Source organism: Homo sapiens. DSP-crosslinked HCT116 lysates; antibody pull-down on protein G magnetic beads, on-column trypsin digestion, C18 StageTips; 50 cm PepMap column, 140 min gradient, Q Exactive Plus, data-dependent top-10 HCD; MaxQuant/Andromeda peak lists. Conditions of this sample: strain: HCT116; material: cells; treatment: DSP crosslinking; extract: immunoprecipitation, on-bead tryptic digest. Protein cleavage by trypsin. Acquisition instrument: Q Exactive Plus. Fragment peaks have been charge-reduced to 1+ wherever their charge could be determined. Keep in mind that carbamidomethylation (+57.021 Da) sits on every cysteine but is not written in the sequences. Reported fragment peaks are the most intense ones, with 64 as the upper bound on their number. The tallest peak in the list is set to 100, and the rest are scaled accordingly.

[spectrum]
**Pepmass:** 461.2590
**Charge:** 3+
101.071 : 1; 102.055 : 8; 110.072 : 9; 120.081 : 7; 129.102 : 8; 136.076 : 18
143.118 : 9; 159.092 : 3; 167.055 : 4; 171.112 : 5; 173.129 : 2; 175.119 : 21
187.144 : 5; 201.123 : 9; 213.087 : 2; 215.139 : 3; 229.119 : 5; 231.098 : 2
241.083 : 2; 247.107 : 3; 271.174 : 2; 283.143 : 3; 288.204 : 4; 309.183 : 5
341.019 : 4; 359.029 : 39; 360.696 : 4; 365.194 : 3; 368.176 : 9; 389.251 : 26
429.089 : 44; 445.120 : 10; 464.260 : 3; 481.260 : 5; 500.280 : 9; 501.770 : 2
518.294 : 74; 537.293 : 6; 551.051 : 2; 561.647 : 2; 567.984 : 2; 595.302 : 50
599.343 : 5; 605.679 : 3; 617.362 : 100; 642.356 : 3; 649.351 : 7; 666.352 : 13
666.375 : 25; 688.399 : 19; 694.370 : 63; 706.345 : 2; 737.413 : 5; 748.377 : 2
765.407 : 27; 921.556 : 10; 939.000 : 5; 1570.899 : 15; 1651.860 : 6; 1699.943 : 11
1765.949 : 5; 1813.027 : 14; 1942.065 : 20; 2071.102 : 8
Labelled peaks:
imm(E)	102.055
imm(H)	110.072
internal-VA-CO	143.118
internal-VA	171.112
y1	175.119
internal-TL-CO	187.144
internal-VE-CO	201.123
internal-ET-H2O	213.087
internal-TL	215.139
internal-VE	229.119
internal-ET	231.098
y2-NH3	271.174
y2	288.204
y5^2	309.183
internal-HIN	365.194
b3	368.176
y3	389.251
internal-HINV	464.260
b4	481.260
y4-H2O	500.280
y4	518.294
b5	595.302
y5	617.362
a6	666.375
y6	688.399
b6	694.370
a7	737.413
b7-NH3	748.377
b7	765.407
Best hit: VMHINVAVETLR 0.99
Elemental formula: C60H104N18O17S | Monoisotopic mass: 1380.7548 Da | Error: +0.3 ppm | Matched intensity: 64% | Bond coverage: 9 of 11 | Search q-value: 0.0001 | Protein match: Serine/threonine-protein kinase/endoribonuclease IRE1 (ERN1, O75460) | Residues: 240-251 | Measured neutral mass: 1380.755 Da